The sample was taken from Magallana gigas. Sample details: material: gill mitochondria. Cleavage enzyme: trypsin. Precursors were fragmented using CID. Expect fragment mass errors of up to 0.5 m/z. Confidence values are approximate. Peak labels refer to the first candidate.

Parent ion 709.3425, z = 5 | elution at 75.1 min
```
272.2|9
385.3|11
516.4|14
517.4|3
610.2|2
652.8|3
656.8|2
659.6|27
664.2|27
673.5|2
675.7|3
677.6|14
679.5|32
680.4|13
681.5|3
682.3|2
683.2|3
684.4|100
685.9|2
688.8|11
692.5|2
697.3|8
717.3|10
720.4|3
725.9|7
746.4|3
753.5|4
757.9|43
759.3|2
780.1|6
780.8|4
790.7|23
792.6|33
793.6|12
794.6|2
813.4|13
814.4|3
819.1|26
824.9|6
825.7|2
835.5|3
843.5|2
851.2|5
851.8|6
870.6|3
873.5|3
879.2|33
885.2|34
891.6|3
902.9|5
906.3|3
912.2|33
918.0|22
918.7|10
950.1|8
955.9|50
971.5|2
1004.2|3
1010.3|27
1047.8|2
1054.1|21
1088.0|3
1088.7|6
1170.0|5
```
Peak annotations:
* 272.2 = y2 +PR
* 385.3 = y3 +L
* 516.4 = y4 +M
* 679.5 = y5 +Y
* 792.6 = y6 +L
* 891.6 = y7 +V
* 1088.0 = b18++
* 885.2 = b22+++
* 918.0 = b23+++ +V
* 955.9 = b24+++ +L
* 813.4 = b20+++ or y20+++
* 517.4 = y4 iso1
* 680.4 = y5 iso1
* 793.6 = y6 iso1
Putative IDs:
1) TKPEHYFSDDEIRENPSEYVNTVLYMLPR (very likely)
Calculated mass: 3541.6824 Da
Matched intensity: 32%
Backbone bonds with an ion: 7 of 28
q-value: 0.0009